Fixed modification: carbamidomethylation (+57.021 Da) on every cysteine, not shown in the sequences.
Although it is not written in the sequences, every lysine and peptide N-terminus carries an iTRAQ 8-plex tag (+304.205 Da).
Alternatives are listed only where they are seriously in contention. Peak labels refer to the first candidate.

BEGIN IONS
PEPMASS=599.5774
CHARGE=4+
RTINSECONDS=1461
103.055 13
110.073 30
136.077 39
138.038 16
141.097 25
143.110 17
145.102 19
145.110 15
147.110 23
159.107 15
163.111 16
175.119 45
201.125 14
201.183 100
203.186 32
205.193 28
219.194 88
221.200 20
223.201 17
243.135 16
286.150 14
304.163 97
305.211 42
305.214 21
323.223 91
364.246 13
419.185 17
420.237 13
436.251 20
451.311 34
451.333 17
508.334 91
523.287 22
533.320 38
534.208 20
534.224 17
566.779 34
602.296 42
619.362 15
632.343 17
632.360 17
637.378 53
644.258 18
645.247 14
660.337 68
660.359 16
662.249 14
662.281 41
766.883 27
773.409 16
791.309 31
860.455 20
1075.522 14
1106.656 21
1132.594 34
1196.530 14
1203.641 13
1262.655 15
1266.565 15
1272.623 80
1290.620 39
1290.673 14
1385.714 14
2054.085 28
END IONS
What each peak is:
m/z 451.31: y1
m/z 508.33: y2
m/z 637.38: y3
m/z 436.25: b1
m/z 523.29: b2
m/z 660.34: b3
m/z 773.41: b4
m/z 860.46: b5
m/z 1075.52: b8
m/z 1132.59: b9
m/z 566.78: b9++
m/z 602.30: b10++
m/z 1290.62: b11
m/z 766.88: b13++
m/z 619.36: y3-H2O
m/z 1272.62: b11-H2O
m/z 1385.71: b12-H2O
m/z 632.34: a3
m/z 110.07: immonium H
m/z 305.21: tag ion
Top candidate: MSHISTGGGASLELLEGK - secure
Modified residues: only the fixed ones | Calculated monoisotopic mass: 2394.3038 Da | Bond coverage: 13 of 17 | Order not fixed by the main ion series: T6-G8, L12-E13

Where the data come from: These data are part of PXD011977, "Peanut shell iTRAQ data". Material from Arachis hypogaea was analysed. The sample: run type: fraction series; material: shell; extract: high-pH reversed-phase peptide fraction; itraq channels: mixed treatment conditions. For digestion, trypsin was used. Measurements were performed with TripleTOF 5600 as the instrument.